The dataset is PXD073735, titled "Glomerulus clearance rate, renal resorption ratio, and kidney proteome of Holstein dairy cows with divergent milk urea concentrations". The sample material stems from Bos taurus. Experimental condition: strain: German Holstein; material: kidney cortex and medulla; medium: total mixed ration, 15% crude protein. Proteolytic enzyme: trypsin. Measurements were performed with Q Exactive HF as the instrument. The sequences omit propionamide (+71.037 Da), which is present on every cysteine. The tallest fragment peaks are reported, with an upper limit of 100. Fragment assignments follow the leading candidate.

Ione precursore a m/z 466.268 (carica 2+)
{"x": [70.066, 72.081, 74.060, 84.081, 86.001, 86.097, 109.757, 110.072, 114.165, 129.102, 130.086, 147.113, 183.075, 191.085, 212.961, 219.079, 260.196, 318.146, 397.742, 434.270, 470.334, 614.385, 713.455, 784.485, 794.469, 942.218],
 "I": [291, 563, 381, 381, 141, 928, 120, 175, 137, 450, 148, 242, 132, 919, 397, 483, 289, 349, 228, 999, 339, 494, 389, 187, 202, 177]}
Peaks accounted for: immonium P = 70.07; immonium V = 72.08; immonium K-NH3 = 84.08; immonium L/I = 86.10; y1-H2O = 129.10; y1-NH3 = 130.09; y1 = 147.11; a2 = 191.09; b2 = 219.08; y2 = 260.20; b3 = 318.15; precursor-CH4SO^2 = 434.27; y4 = 470.33; y6 = 614.39; y7 = 713.46; y8 = 784.49
Rank 1: M[+15.9949]AVGSPLLK
How sure: 99%
Modified residues: oxidation on M1
Calculated monoisotopic mass: 930.5208 Da
Bonds covered: 6 of 8
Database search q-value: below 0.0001
Protein's organism: Bos taurus
Measured neutral mass: 930.521 Da